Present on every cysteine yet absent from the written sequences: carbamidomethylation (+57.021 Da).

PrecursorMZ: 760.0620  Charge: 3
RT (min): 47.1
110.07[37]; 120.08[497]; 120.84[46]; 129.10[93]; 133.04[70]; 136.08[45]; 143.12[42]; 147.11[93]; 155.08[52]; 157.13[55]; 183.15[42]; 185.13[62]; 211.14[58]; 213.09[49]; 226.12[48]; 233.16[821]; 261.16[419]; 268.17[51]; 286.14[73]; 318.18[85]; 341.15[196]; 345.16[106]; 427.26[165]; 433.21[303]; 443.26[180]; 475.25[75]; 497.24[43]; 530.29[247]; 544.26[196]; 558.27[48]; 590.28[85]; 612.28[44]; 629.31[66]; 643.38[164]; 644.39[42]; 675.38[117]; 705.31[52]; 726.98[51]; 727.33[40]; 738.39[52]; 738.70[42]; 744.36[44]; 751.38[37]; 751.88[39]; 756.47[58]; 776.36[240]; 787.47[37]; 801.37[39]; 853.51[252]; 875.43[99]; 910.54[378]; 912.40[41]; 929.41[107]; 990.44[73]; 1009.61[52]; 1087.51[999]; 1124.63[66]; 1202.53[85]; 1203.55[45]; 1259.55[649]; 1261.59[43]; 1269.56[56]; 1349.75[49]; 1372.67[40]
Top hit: ALCVNAGDQPGADVGPLISPQAK (high)
Mods: only the fixed ones
Theoretical neutral mass: 2277.1423 Da
Precursor mass error: +9.6 ppm
Share of listed intensity explained: 35%
Bond coverage: 15 of 22
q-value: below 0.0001
Order not shown by the fragments: A1-L2, V4-N5, G7-D8, P10-A12, P20-A22
Fragment matches: y1-H2O 129.10, imm C(cam) 133.04, y1 147.11, a2 157.13, b2 185.13, internal PGA 226.12, internal GPL 268.17, internal ADV 286.14, internal DQP 341.15, b3 345.16, y8++ 427.26, y4 443.26, internal PGADVG 497.24, y5 530.29, b5 558.27, b6-NH3 612.28, b6 629.31, y6 643.38, y14++ 675.38, y7 756.47, b8 801.37, y8 853.51, y9 910.54, b9-NH3 912.40, b9 929.41, y10 1009.61, y11 1124.63, b13 1269.56, y14 1349.75
Probably mixed in: FLGDPDVWDQAEK, 2+, precursor 760.36. Ions: b2 261.16, b3 318.18, b4 433.21, y4 475.25, y5 590.28, b7 744.36, y6 776.36, y7 875.43, y9 1087.51, y10 1202.53, y11 1259.55

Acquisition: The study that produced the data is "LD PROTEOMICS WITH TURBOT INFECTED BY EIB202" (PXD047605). Organism(s): Scophthalmus maximus. The sample: material: liver lipid droplets; time: 48 hours post-injection; treatment: PBS injection (control). Proteins were subjected to digestion with trypsin. Fragmentation: HCD; instrument: Q Exactive HF.